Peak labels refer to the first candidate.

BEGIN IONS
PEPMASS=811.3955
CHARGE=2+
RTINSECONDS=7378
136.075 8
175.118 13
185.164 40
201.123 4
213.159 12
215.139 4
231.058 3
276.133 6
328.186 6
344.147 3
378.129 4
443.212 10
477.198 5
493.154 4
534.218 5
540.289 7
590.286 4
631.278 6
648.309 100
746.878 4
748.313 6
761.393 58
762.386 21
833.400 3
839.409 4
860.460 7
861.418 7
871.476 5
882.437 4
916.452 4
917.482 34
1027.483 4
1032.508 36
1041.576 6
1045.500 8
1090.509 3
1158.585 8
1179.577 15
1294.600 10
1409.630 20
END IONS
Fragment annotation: 175.118 (y1 +R), 648.309 (y5), 761.393 (y6 +L), 860.460 (y7 +V), 917.482 (y8 +G), 1032.508 (y9 +D), 1179.577 (y10 +F), 1294.600 (y11 +D), 1409.630 (y12 +D), 213.159 (b2 +VI), 328.186 (b3 +D), 443.212 (b4 +D), 590.286 (b5 +F), 631.278 (y5-NH3), 185.164 (a2), 344.147 (internal IDD), 378.129 (internal DDF), 493.154 (internal DDFD)
Possible sequences:
1) VIDDFDGVLPFNDR | 99%
Chemical formula: C73H108N18O24
Calculated monoisotopic mass: 1620.7784 Da
Error: -1.2 ppm
Intensity explained: 75%
Protein's organism: Enterocloster hominis
Order not fixed by the main ion series: V1-I2, P10-D13

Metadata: Anaerobic cultures treated 4 h with 50 µM urolithin M6 or DMSO; cells pelleted, PBS-washed, sonicated in Tris/NaCl lysis buffer with protease inhibitors; soluble proteins analysed by untargeted LC-MS/MS on an Orbitrap Fusion. Experimental condition: material: cell lysate; treatment: vehicle (DMSO); time: 4 h. The digest was prepared with trypsin. Spectrometer: Orbitrap Fusion.